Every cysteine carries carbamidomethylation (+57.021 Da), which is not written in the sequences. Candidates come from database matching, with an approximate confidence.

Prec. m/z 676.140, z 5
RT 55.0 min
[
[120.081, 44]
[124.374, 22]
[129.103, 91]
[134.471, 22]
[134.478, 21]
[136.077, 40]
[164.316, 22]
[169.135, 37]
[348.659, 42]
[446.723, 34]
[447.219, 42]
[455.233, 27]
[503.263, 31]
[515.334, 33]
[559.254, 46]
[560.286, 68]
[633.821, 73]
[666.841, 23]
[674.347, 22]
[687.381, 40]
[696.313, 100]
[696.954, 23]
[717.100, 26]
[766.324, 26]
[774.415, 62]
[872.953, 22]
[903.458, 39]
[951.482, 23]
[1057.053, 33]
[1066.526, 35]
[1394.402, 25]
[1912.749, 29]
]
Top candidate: RGSEEHPVINFPLATHFSYKYESGDVLQR
Match confidence: highly likely
Modified residues: none
Elemental formula: C152H226N42O46
Theoretical neutral mass: 3375.6636 Da
Explained intensity: 58%
Bonds covered: 12 of 28
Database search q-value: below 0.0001
Species: Trichoplusia ni
Precursor neutral mass: 3375.664 Da
Peak annotations: 120.081 -> immonium F, 136.077 -> immonium Y, 348.659 -> b6^2+, 446.723 -> b8^2+, 455.233 -> b12^3+, 503.263 -> b9^2+, 515.334 -> y4, 559.254 -> b5, 560.286 -> b10^2+, 633.821 -> b11^2+, 687.381 -> y6, 696.313 -> b6, 774.415 -> y7, 903.458 -> y8, 1066.526 -> y9

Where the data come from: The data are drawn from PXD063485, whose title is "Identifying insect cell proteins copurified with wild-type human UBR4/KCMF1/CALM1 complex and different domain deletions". Species of origin: Trichoplusia ni. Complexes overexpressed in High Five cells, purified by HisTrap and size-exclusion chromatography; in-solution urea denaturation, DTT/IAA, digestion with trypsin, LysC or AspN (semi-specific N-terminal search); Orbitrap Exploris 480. The sample: strain: High Five cells; material: purified recombinant human UBR4/KCMF1/CALM1 complex with copurified insect proteins; extract: HisTrap affinity and size-exclusion purification. For digestion, trypsin was used. Fragmentation by HCD; spectra measured on Orbitrap Exploris 480.